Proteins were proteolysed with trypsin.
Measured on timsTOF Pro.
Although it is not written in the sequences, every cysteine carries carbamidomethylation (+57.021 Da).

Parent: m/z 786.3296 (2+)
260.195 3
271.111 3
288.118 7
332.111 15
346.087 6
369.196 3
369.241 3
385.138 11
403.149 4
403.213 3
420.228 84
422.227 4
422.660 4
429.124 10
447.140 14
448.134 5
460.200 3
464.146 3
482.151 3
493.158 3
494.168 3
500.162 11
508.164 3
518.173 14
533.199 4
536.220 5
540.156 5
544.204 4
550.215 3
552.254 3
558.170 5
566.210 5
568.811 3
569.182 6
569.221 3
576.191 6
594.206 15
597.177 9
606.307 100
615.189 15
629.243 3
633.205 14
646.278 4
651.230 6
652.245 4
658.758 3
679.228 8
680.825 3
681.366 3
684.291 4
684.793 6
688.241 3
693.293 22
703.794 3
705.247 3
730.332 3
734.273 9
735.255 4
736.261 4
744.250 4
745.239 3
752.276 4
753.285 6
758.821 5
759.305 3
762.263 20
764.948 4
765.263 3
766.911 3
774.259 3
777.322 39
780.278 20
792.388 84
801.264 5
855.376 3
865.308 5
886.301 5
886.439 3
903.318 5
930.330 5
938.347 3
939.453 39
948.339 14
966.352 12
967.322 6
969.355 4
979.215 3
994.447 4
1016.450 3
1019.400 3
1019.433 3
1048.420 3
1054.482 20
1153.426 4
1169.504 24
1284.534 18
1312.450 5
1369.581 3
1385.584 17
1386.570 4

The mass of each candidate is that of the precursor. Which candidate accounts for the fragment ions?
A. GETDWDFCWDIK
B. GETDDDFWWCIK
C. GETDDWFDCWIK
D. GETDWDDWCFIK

Selected: B, GETDDDFWWCIK. Matching b and y ions: 8 for A, 17 for B, 12 for C and 8 for D.

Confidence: firm
Annotated peaks: y2 at 260.20, y3 at 420.23, y4 at 606.31, y5 at 792.39, y6 at 939.45, y7 at 1054.48, y8 at 1169.50, y9 at 1284.53, y10 at 1385.58, y10++ at 693.29, b3 at 288.12, b4 at 403.15, b5 at 518.17, b6 at 633.21, b7 at 780.28, b8 at 966.35, b10 at 1312.45, y10-H2O++ at 684.29, y10-NH3++ at 684.79, b4-H2O at 385.14, b5-H2O at 500.16, b6-H2O at 615.19, b7-H2O at 762.26, b8-H2O at 948.34, a7 at 752.28, a8 at 938.35, prec-H2O++ at 777.32, internal TDD at 332.11, internal DDD at 346.09, internal WCI at 460.20, internal DDDF at 493.16, internal WWC at 533.20, internal WWCI at 646.28